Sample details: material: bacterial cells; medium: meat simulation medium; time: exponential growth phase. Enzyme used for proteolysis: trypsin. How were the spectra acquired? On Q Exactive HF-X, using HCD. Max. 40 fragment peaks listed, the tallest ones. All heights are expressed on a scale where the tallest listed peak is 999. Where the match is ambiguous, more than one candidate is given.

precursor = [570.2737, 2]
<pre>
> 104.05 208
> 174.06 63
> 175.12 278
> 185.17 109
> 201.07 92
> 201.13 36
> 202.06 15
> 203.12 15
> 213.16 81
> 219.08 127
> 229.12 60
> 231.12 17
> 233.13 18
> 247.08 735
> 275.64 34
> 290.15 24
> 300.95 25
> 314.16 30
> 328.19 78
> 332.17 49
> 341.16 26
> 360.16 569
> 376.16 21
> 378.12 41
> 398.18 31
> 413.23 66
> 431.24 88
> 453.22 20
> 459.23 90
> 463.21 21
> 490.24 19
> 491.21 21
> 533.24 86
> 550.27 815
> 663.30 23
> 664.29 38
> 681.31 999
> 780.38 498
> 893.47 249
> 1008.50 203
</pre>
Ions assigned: y1 at 175.12; y2 at 290.15; y3 at 453.22; y4 at 550.27; y4(2+) at 275.64; y5 at 681.31; y5(2+) at 341.16; y6 at 780.38; y7 at 893.47; y8 at 1008.50; b2 at 247.08; b3 at 360.16; b4 at 459.23; y4-NH3 at 533.24; y5-H2O at 663.30; y5-NH3 at 664.29; a2 at 219.08; a3 at 332.17; a4 at 431.24; LV-CO internal at 185.17; DL-CO internal at 201.13; VM-CO internal at 203.12; LV internal at 213.16; DL internal at 229.12; VM internal at 231.12; DLV internal at 328.19; PYD internal at 376.16; Imm-M at 104.05
Suggested sequence: MDLVMPYDR, probability 99%
Modifications: none; Molecular formula: C49H78N12O15S2; Precursor mass error: +15.6 ppm; Matched intensity: 93%; Backbone bonds with an ion: 8 of 8; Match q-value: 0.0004